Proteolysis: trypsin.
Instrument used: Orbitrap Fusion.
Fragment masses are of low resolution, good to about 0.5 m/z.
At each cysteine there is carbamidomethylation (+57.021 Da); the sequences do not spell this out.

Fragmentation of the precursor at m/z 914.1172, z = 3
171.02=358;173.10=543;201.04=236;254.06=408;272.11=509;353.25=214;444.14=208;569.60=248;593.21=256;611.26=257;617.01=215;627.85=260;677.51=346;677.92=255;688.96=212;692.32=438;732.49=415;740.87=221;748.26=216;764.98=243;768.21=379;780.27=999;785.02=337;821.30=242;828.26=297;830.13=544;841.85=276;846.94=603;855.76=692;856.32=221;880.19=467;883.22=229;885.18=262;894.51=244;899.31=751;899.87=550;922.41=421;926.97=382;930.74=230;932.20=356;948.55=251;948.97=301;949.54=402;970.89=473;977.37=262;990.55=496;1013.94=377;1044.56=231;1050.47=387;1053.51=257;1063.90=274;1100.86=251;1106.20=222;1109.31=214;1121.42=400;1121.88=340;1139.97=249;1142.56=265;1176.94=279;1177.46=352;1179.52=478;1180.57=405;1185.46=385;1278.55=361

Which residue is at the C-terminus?
Arginine (R).

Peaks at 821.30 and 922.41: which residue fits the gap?
Subtraction gives 101.11, which matches the residue mass of threonine (T) (101.05).

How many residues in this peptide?
The peptide has 25 residues.

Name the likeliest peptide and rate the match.
1. AVTVQDTEVSETTTVEKTEVSETTR (0.99)

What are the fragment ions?
b2 = 171.02 | b3-H2O or y4^2 = 254.06 | b3 = 272.11 | b4-H2O = 353.25 | y5 = 593.21 | y6 = 692.32 | y13^2 = 740.87 | y20^3 = 748.26 | y7 = 821.30 | y15^2 = 855.76 | y16^2 = 899.31 | y8 = 922.41 | y17^2 = 948.97 | y18^2 = 1013.94 | y9 = 1050.47 | y19^2 = 1063.90 | y20^2 = 1121.42 | b11-NH3 = 1142.56 | y10 = 1179.52 | y10 M+1 = 1180.57 | y21^2 = 1185.46 | y11 = 1278.55

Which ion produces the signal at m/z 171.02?
The m/z 171.02 peak is b2, meaning the first 2 residues (AV), charge 1+.